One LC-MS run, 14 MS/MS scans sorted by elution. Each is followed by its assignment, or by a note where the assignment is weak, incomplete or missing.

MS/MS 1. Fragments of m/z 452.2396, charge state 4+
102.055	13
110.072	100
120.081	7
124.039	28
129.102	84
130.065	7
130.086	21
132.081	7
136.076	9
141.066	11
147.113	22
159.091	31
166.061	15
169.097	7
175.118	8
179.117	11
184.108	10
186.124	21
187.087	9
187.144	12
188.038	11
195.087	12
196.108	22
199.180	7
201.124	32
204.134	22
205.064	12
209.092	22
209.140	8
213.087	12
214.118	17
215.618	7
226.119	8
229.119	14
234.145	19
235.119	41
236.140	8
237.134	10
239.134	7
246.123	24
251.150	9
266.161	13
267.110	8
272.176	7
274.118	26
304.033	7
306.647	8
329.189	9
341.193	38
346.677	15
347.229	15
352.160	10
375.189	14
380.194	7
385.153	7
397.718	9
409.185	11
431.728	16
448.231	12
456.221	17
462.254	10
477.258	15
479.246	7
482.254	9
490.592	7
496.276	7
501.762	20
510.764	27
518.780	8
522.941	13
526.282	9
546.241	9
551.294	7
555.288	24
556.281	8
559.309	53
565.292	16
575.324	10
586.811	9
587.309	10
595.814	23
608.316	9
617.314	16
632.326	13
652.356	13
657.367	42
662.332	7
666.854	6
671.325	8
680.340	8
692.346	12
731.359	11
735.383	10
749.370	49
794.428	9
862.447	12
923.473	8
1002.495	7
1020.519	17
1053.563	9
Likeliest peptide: VESWIHTQHKPDISK isolated at M+1 (0.99)
Matched peaks:
y1: 147.11
y2: 234.15
y3: 347.23
y4: 462.25
y5: 559.31
y9: 1053.56
y10(2+): 595.81
y11(2+): 652.36
y13(3+): 526.28
b2: 229.12
y1-18: 129.10
y1-17: 130.09
y9-17(2+): 518.78
y10-18(2+): 586.81
y10-17(2+): 587.31
a2: 201.12
immonium E: 102.06
immonium H: 110.07
immonium W: 159.09

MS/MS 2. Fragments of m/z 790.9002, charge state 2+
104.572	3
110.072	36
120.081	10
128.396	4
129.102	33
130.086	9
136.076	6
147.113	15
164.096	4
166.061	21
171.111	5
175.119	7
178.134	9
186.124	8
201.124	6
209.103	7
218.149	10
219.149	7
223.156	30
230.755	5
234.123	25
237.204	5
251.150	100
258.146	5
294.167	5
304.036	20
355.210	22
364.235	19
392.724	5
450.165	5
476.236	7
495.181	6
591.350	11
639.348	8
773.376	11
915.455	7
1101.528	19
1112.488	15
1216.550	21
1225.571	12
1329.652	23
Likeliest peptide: LHIDGEFEGNIHAK isolated at M+1 (0.99)
Matched peaks:
y1: 147.11
y2: 218.15
y3: 355.21
y6: 639.35
y8: 915.46
y10: 1101.53
y11: 1216.55
y12: 1329.65
b2: 251.15
b3: 364.24
b10: 1112.49
b11: 1225.57
y1-18: 129.10
y1-17: 130.09
y2-17: 201.12
a2: 223.16
HA internal: 209.10
immonium H: 110.07
immonium F: 120.08

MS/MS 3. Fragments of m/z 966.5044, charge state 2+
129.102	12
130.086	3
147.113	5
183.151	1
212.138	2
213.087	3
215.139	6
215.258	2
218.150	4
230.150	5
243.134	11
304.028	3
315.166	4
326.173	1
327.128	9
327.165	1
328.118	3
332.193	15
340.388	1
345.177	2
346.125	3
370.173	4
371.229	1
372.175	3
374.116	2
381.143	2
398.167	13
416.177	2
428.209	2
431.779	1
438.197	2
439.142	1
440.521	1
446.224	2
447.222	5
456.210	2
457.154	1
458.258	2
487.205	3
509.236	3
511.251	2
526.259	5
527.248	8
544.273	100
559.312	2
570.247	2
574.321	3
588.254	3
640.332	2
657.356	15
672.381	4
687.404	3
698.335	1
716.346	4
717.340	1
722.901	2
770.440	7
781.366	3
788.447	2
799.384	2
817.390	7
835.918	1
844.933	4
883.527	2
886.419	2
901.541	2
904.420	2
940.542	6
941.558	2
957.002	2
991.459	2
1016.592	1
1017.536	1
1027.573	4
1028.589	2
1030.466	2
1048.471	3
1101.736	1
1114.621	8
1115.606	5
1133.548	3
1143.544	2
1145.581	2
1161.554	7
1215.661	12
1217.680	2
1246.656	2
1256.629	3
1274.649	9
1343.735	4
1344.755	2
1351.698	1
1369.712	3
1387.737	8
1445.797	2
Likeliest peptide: LEEDTKTSSGIIIPDNAK isolated at M+1 (0.99)
Matched peaks:
y1: 147.11
y2: 218.15
y3: 332.19
y4: 447.22
y5: 544.27
y6: 657.36
y7: 770.44
y8: 883.53
y9: 940.54
y10: 1027.57
y11: 1114.62
y12: 1215.66
y13: 1343.74
y13(2+): 672.38
y14(2+): 722.90
y16(2+): 844.93
b2: 243.13
b3: 372.18
b4: 487.21
b5: 588.25
b6: 716.35
b7: 817.39
b8: 904.42
b9: 991.46
b10: 1048.47
b11: 1161.55
b12: 1274.65
b13: 1387.74
y1-18: 129.10
y1-17: 130.09
y3-17: 315.17
y5-18: 526.26
y5-17: 527.25
y6-17: 640.33
y16-18(2+): 835.92
b5-18: 570.25
b6-18: 698.34
b7-18: 799.38
b8-18: 886.42
b10-18: 1030.47
b11-18: 1143.54
b12-18: 1256.63
b13-18: 1369.71
a2: 215.14
a12: 1246.66
prec-18(2+): 957.00
TK-18 internal: 212.14
PD internal: 213.09
TK internal: 230.15
IPD internal: 326.17
PDN internal: 327.13
DTK-18 internal: 327.17
DTK internal: 345.18
EDT internal: 346.13
SGII internal: 371.23
PDNA internal: 398.17
DTKT internal: 446.22

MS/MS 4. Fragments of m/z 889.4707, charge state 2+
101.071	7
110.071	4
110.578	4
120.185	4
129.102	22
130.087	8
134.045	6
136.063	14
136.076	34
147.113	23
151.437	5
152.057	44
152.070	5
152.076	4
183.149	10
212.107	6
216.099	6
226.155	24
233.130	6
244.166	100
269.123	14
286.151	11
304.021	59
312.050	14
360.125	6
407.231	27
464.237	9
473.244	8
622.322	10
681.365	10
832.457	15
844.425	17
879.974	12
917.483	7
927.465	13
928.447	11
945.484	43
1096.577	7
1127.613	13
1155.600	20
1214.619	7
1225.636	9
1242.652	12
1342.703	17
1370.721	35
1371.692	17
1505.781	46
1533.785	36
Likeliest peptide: ERPQAVYTPISQYPK isolated at M+1 (0.99)
Matched peaks:
y1: 147.11
y2: 244.17
y3: 407.23
y5: 622.32
y7: 832.46
y9: 1096.58
b2: 286.15
b6: 681.37
b7: 844.43
b8: 945.48
b8(2+): 473.24
b10: 1155.60
b11: 1242.65
b12: 1370.72
b13: 1533.79
y1-18: 129.10
y1-17: 130.09
y2-18: 226.16
b2-17: 269.12
b8-18: 927.47
b8-17: 928.45
b8-18(2+): 464.24
b11-17: 1225.64
a8: 917.48
a13: 1505.78
prec-18(2+): 879.97
SQ internal: 216.10
immonium Q: 101.07
immonium Y: 136.08

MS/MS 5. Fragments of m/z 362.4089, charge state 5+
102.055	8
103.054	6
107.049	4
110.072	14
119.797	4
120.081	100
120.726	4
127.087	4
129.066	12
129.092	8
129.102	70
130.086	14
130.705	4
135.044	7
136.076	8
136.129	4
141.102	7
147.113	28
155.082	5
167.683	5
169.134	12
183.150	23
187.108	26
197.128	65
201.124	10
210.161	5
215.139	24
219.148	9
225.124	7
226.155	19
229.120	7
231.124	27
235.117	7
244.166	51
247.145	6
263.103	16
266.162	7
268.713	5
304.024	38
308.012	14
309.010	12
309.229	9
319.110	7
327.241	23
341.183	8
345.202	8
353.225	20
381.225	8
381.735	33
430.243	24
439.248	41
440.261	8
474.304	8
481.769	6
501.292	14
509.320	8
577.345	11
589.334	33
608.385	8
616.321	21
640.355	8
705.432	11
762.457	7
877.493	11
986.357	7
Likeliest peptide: KVVFDVELN(deam)GPVKHPK isolated at M+1 (0.90)
Matched peaks:
y1: 147.11
y2: 244.17
y3: 381.23
y4: 509.32
y5: 608.39
y6: 705.43
y6(2+): 353.23
y7: 762.46
y7(2+): 381.74
y8: 877.49
y8(2+): 439.25
b3: 327.24
b4: 474.30
b5: 589.33
y1-18: 129.10
y1-17: 130.09
y2-18: 226.16
b2-18: 210.16
b3-18: 309.23
GP-28 internal: 127.09
GP internal: 155.08
PV-28 internal: 169.13
PV internal: 197.13
VE-28 internal: 201.12
VF-28 internal: 219.15
VE internal: 229.12
HP internal: 235.12
VF internal: 247.15
FD internal: 263.10
KH internal: 266.16
immonium E: 102.06
immonium H: 110.07
immonium F: 120.08

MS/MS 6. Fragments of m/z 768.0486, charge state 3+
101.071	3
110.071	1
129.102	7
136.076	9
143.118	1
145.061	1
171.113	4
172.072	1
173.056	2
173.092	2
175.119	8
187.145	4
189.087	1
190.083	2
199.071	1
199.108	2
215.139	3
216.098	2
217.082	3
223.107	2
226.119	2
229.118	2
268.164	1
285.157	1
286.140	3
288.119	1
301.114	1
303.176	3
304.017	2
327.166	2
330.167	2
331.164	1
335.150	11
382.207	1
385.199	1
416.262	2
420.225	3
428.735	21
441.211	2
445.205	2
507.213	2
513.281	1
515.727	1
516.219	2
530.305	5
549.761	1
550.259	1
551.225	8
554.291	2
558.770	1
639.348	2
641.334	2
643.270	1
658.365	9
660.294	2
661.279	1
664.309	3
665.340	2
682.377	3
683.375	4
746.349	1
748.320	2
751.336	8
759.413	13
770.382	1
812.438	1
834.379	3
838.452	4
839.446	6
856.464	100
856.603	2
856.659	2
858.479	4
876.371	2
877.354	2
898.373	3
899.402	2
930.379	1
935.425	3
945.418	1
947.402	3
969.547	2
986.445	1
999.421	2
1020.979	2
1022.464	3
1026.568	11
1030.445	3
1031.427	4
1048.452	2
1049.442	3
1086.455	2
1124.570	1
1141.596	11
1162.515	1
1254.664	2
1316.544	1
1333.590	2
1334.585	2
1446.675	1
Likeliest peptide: SDKNSQSEATLN(deam)GLPTQNLQR (0.99)
Matched peaks:
y1: 175.12
y2: 303.18
y3: 416.26
y4: 530.31
y5: 658.37
y6: 759.41
y7: 856.46
y7(2+): 428.74
y8: 969.55
y9: 1026.57
y10: 1141.60
b3: 331.16
b4: 445.21
b4(2+): 223.11
b6: 660.29
b8: 876.37
b9: 947.40
b10: 1048.45
b13: 1333.59
b14: 1446.68
y4-17: 513.28
y5-17: 641.33
y7-18: 838.45
y7-17(2+): 420.23
y10-17: 1124.57
b6-17: 643.27
b9-17: 930.38
b10-18: 1030.45
b10-17: 1031.43
b10-18(2+): 515.73
b10-17(2+): 516.22
b18-17(2+): 935.43
GL-28 internal: 143.12
N(deam)G-28 internal: 145.06
GL internal: 171.11
N(deam)G internal: 173.06
AT internal: 173.09
TL-28 internal: 187.15
SE-28 internal: 189.09
SE-18 internal: 199.07
PT internal: 199.11
TL internal: 215.14
SQ internal: 216.10
SE internal: 217.08
LN(deam) internal: 229.12
GLP internal: 268.16
LN(deam)G internal: 286.14
SEA internal: 288.12
PTQ internal: 327.17
TLN(deam) internal: 330.17
PTQN internal: 441.21
PTQNL internal: 554.29
immonium Q: 101.07
b13 isotope: 1334.59

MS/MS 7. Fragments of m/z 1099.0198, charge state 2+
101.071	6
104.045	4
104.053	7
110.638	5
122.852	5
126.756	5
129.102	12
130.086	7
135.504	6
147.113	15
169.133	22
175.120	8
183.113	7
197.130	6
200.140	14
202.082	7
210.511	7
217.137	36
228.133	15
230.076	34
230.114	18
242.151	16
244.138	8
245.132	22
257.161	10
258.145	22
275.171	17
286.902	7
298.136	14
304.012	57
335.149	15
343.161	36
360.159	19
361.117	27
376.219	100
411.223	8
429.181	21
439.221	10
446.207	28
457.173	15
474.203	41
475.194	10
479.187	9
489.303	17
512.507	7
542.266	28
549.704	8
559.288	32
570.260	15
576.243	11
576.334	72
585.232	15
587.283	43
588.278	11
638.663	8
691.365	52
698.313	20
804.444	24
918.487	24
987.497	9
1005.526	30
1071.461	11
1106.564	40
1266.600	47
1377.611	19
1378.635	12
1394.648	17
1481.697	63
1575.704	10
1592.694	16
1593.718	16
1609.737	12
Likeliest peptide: LMDNLQSQC(cam)TSNIN(deam)SITQK isolated at M+1 (0.90)
Matched peaks:
y1: 147.11
y2: 275.17
y3: 376.22
y4: 489.30
y5: 576.33
y6: 691.37
y7: 804.44
y8: 918.49
y9: 1005.53
y10: 1106.56
y11: 1266.60
y12: 1394.65
y13: 1481.70
y14: 1609.74
b2: 245.13
b3: 360.16
b4: 474.20
b5: 587.28
y1-18: 129.10
y1-17: 130.09
y2-18: 257.16
y2-17: 258.15
b4-17: 457.17
b5-17: 570.26
b6-17: 698.31
a2: 217.14
a4: 446.21
a5: 559.29
NL-28 internal: 200.14
SN internal: 202.08
NL internal: 228.13
DN internal: 230.08
TQ internal: 230.11
LQ internal: 242.15
DNL internal: 343.16
MDN internal: 361.12
immonium Q: 101.07
immonium M: 104.05

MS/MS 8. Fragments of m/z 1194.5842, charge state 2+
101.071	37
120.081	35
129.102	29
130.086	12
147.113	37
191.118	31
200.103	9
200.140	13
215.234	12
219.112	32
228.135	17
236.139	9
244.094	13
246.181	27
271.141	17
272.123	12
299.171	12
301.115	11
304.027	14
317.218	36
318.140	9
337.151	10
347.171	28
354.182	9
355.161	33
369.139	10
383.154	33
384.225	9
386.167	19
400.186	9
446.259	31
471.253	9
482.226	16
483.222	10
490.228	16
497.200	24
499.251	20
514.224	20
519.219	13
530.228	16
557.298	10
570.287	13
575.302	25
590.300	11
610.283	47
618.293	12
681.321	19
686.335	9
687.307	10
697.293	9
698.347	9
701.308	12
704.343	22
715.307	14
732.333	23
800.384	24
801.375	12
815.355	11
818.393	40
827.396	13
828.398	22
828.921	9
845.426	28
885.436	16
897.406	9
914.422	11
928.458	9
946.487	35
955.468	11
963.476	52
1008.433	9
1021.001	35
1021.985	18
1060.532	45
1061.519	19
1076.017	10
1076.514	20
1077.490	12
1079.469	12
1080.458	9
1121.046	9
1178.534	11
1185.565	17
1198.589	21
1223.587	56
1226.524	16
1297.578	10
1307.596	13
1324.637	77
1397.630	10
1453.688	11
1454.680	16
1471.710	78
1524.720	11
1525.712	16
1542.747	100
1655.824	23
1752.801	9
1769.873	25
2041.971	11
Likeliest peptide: FAQN(deam)GVNIAFTYNKNEEEAVK isolated at M+1 (0.90)
Matched peaks:
y1: 147.11
y2: 246.18
y3: 317.22
y4: 446.26
y5: 575.30
y6: 704.34
y7: 818.39
y8: 946.49
y9: 1060.53
y10: 1223.59
y11: 1324.64
y12: 1471.71
y13: 1542.75
y14: 1655.82
y15: 1769.87
y15(2+): 885.44
y17(2+): 963.48
y18(2+): 1021.00
b2: 219.11
b3: 347.17
b5: 519.22
b6: 618.29
b7: 732.33
b8: 845.43
b20(2+): 1121.05
y1-18: 129.10
y1-17: 130.09
y5-18: 557.30
y6-18: 686.34
y6-17: 687.31
y7-18: 800.38
y7-17: 801.38
y8-18: 928.46
y11-17: 1307.60
y12-18: 1453.69
y12-17: 1454.68
y13-18: 1524.72
y13-17: 1525.71
y19-18(2+): 1076.02
y19-17(2+): 1076.51
b7-17: 715.31
b8-18: 827.40
b8-17: 828.40
a2: 191.12
prec-17(2+): 1185.57
AQ internal: 200.10
NI-28 internal: 200.14
NI internal: 228.14
QN(deam) internal: 244.09
GVN internal: 271.14
N(deam)GV internal: 272.12
NIA internal: 299.17
QN(deam)G internal: 301.12
GVNI internal: 384.23
N(deam)GVN internal: 386.17
QN(deam)GV internal: 400.19
AFTY internal: 483.22
immonium Q: 101.07
immonium F: 120.08

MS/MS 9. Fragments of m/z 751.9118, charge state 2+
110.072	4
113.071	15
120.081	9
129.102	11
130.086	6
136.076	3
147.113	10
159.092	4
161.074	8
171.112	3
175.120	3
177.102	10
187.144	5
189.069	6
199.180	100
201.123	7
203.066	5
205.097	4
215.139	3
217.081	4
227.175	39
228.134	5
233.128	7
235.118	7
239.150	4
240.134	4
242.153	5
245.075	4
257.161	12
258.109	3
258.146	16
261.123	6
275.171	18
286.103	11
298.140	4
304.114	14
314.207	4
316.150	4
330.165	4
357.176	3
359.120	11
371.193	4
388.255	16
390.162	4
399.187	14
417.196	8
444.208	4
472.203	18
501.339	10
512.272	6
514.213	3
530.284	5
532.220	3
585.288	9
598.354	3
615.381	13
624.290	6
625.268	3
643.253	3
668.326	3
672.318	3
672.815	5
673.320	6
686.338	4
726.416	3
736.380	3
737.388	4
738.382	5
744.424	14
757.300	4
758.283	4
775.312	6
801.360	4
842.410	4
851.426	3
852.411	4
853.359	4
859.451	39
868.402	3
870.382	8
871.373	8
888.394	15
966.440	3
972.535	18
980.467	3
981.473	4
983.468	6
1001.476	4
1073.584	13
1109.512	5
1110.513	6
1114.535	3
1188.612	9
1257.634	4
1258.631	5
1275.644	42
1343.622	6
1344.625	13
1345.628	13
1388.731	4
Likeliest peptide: ILSDTIDENLIQK isolated at M+1 (0.99)
Matched peaks:
y1: 147.11
y2: 275.17
y3: 388.26
y4: 501.34
y5: 615.38
y6: 744.42
y7: 859.45
y8: 972.54
y9: 1073.58
y10: 1188.61
y11: 1275.64
y12: 1388.73
b2: 227.18
b3: 314.21
b5: 530.28
b9: 1001.48
y1-18: 129.10
y1-17: 130.09
y2-18: 257.16
y2-17: 258.15
y5-17: 598.35
y6-18: 726.42
y11-18: 1257.63
b5-18: 512.27
b9-18: 983.47
a2: 199.18
TI-28 internal: 187.14
LS internal: 201.12
SD internal: 203.07
TI internal: 215.14
DT internal: 217.08
NL internal: 228.13
DE internal: 245.08
SDT-18 internal: 286.10
LSD-18 internal: 298.14
SDT internal: 304.11
LSD internal: 316.15
DTI internal: 330.17
ENL internal: 357.18
DEN internal: 359.12
LSDT internal: 417.20
IDEN internal: 472.20
y11-18 isotope: 1258.63

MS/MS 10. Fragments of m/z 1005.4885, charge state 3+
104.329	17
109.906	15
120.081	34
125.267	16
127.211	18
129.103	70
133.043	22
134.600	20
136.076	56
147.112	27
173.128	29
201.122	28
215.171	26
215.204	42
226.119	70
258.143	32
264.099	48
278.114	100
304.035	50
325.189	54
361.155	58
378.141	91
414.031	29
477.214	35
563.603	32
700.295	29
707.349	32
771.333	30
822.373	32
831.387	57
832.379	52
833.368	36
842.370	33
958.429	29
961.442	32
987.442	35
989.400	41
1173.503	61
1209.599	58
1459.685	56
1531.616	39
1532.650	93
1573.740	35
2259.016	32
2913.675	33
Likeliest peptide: SIC(cam)MHAAAM(ox)KPQVLSYTELDSEFIQK isolated at M+1 (0.90)
Matched peaks:
y1: 147.11
y10: 1209.60
y12: 1459.69
b2: 201.12
b3: 361.16
b6: 700.30
b7: 771.33
b8: 842.37
b9: 989.40
y1-18: 129.10
y2-17: 258.14
a2: 173.13
PQV internal: 325.19
immonium F: 120.08
immonium C(cam): 133.04
immonium Y: 136.08

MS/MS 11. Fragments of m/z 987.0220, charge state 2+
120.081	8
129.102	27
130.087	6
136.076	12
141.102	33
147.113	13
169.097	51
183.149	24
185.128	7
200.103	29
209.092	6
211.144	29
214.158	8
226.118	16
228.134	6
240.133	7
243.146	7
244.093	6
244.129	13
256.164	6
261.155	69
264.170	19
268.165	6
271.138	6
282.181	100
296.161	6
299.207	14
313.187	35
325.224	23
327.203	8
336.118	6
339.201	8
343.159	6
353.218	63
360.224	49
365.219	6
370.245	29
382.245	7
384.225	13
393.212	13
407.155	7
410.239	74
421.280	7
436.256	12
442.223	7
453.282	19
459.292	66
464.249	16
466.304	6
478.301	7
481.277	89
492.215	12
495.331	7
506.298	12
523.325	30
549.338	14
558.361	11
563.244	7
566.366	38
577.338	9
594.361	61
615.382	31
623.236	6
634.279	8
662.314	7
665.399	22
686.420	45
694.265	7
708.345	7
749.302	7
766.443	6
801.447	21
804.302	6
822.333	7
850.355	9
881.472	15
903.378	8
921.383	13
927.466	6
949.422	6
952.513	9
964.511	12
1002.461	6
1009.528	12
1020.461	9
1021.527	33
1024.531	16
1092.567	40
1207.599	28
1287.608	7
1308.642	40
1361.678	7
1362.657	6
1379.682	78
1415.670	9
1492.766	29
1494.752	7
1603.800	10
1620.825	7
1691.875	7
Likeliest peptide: APLAQIATN(deam)AGYDAGVVVNK (0.99)
Matched peaks:
y1: 147.11
y2: 261.16
y3: 360.22
y4: 459.29
y5: 558.36
y6: 615.38
y7: 686.42
y8: 801.45
y9: 964.51
y10: 1021.53
y11: 1092.57
y12: 1207.60
y13: 1308.64
y14: 1379.68
y15: 1492.77
y16: 1620.83
b2: 169.10
b3: 282.18
b4: 353.22
b5: 481.28
b6: 594.36
b7: 665.40
b8: 766.44
b9: 881.47
b10: 952.51
b11: 1009.53
b15: 1415.67
y1-18: 129.10
y1-17: 130.09
y2-18: 243.15
y2-17: 244.13
y14-18: 1361.68
y14-17: 1362.66
y16-17: 1603.80
b3-18: 264.17
b5-17: 464.25
b6-17: 577.34
a2: 141.10
a4: 325.22
a5: 453.28
a6: 566.37
PL-28 internal: 183.15
LA internal: 185.13
AQ internal: 200.10
PL internal: 211.14
AGV internal: 228.13
N(deam)AG internal: 244.09
GVV internal: 256.16
LAQ internal: 313.19
AGVV internal: 327.20
GYD internal: 336.12
DAGV internal: 343.16
AQIA internal: 384.23
N(deam)AGY internal: 407.16
PLAQ internal: 410.24
PLAQI internal: 523.33
immonium Y: 136.08

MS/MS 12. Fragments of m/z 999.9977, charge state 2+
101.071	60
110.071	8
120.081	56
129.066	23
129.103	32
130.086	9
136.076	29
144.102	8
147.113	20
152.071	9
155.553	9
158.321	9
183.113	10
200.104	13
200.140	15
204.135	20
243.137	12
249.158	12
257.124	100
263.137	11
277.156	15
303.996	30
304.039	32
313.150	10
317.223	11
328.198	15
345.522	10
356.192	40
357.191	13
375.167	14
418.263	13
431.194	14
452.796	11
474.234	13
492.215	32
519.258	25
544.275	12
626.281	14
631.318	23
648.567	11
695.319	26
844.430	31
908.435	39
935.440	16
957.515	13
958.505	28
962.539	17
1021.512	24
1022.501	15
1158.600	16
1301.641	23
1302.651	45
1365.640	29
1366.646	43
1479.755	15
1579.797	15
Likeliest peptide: GAQVYLGSAELGGVC(cam)AM(ox)LGK isolated at M+2 (0.99)
Matched peaks:
y1: 147.11
y2: 204.14
y3: 317.22
y6: 695.32
y9: 908.44
y10: 1021.51
y14: 1365.64
b2: 129.07
b3: 257.12
b4: 356.19
b5: 519.26
b14: 1302.65
y1-18: 129.10
y1-17: 130.09
y9-64: 844.43
y10-64: 957.52
a2: 101.07
a4: 328.20
AQ internal: 200.10
EL internal: 243.14
YL-28 internal: 249.16
VY internal: 263.14
YL internal: 277.16
immonium Y: 136.08
y14 isotope: 1366.65

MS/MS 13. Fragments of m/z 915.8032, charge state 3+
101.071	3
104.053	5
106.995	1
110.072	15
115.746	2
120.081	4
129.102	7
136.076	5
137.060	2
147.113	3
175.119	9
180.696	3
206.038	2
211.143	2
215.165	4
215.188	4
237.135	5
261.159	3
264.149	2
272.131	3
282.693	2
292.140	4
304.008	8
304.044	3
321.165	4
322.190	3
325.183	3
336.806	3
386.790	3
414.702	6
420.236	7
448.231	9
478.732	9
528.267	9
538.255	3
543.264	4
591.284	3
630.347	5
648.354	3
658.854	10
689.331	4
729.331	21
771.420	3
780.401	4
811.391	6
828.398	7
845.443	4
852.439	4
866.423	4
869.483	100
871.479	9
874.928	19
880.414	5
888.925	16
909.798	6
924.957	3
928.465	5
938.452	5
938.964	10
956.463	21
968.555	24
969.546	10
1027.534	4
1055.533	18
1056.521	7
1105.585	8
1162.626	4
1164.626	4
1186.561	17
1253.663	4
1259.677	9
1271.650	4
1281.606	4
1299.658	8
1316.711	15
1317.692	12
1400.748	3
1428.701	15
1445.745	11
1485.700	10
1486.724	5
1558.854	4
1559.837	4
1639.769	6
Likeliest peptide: RAWEADVQVMIEGPGHVPLNQIER isolated at M+1 (0.99)
Matched peaks:
y1: 175.12
y7: 869.48
y8: 968.56
y10: 1162.63
y11: 1259.68
y11(2+): 630.35
y12: 1316.71
y12(2+): 658.85
y13: 1445.75
y14: 1558.85
y15(2+): 845.44
b4: 543.26
b6: 729.33
b7: 828.40
b7(2+): 414.70
b8: 956.46
b8(2+): 478.73
b9: 1055.53
b9(2+): 528.27
b10: 1186.56
b11: 1299.66
b12: 1428.70
b13: 1485.70
b15: 1639.77
b16(2+): 888.93
b17(2+): 938.45
y4-18(2+): 264.15
y14-17(2+): 771.42
b15-18(2+): 811.39
b16-17(2+): 880.41
a8: 928.47
a9: 1027.53
a11: 1271.65
prec-17(3+): 909.80
PL internal: 211.14
HV internal: 237.14
PGH internal: 292.14
immonium Q: 101.07
immonium M: 104.05
immonium H: 110.07

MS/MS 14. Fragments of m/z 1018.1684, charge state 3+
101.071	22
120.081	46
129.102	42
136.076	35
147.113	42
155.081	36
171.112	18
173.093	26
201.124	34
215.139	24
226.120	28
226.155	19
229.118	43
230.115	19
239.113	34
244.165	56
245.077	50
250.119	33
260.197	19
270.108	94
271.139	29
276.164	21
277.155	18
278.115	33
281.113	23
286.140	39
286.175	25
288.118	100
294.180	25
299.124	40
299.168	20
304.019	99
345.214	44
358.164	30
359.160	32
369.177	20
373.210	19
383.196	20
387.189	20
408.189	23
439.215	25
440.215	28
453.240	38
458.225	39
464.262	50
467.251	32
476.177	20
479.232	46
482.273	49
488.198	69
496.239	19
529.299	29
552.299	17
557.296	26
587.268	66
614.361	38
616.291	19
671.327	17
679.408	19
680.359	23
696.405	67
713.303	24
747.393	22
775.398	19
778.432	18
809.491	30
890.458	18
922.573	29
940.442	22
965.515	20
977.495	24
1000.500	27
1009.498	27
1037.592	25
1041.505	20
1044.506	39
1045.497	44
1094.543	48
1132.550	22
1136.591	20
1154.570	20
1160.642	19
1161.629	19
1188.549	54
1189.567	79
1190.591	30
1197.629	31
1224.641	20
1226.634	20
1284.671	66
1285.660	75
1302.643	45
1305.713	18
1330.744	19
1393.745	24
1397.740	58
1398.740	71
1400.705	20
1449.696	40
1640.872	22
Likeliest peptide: ATDLGVNYTTN(deam)FDEILSC(cam)DIITIHTPK (0.45) or ATDLGVNYTTNFDEILSC(cam)DIITIHTPK isolated at M+1 (0.30) or ATDLGVN(deam)YTTNFDEILSC(cam)DIITIHTPK (0.10)
The 1 Da shift has two readings: isotope or deamidation.
Matched peaks (best match):
y1: 147.11
y2: 244.17
y3: 345.21
y4: 482.27
y6: 696.41
y7: 809.49
y8: 922.57
y9: 1037.59
y10: 1197.63
y11: 1284.67
y12: 1397.74
b2: 173.09
b3: 288.12
b5: 458.23
b6: 557.30
b7: 671.33
y1-18: 129.10
y2-18: 226.16
y4-18: 464.26
y13-17(2+): 747.39
y17-17(2+): 1000.50
b2-18: 155.08
b3-18: 270.11
b4-18: 383.20
b5-18: 440.22
a6: 529.30
GVN internal: 271.14
DLG internal: 286.14
DEI internal: 358.16
TDLG internal: 387.19
immonium F: 120.08
immonium Y: 136.08
y12 isotope: 1398.74

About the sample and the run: The sample derives from Helicobacter cinaedi CCUG 18818 = ATCC BAA-847. Proteome of Helicobacter cinaedi strain BAA-847 was profiled under standard culture conditions and after 24 h infection of M1-type macrophages derived from donor blood, to find proteins linked to pathogenicity and foam cell formation. Sample details: strain: ATCC BAA-847. Proteolytic enzyme: trypsin. Mass spectrometer: Q Exactive HF.